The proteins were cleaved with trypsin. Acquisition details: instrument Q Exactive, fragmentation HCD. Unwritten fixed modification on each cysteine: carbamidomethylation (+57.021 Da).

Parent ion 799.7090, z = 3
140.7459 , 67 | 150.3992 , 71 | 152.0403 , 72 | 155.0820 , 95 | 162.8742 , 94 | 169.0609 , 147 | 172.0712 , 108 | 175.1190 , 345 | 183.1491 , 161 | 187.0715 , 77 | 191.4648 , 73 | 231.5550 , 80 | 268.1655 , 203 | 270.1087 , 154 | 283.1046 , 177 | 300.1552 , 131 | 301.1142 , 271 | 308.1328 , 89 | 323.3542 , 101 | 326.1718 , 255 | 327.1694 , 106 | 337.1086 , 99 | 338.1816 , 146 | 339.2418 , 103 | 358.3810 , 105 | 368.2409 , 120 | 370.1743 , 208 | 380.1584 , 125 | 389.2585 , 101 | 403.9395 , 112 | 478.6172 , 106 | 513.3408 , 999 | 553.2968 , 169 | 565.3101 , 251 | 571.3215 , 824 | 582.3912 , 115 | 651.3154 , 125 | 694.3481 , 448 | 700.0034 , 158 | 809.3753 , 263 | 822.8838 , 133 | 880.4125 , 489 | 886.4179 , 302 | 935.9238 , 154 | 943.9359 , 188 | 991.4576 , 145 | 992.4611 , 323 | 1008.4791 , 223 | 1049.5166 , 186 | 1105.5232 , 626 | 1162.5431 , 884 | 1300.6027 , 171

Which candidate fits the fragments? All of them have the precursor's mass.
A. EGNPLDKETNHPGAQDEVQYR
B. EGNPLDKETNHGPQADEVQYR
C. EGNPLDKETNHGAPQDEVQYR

B

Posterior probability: 99%
Peak annotations: y10 at 1162.5431, y9 at 1105.5232, y7 at 880.4125, y5 at 694.3481, y1 at 175.1190, y15^2+ at 886.4179, b3 at 301.1142, y6 at 809.3753, int PLD at 326.1718, y4 at 565.3101, y8 at 1008.4791, y16^2+ at 943.9359, b3-H2O at 283.1046, b2-H2O at 169.0609, y2 at 338.1816, y8-NH3 at 991.4576, b4-H2O at 380.1584, int GN at 172.0712, int GP at 155.0820, b2 at 187.0715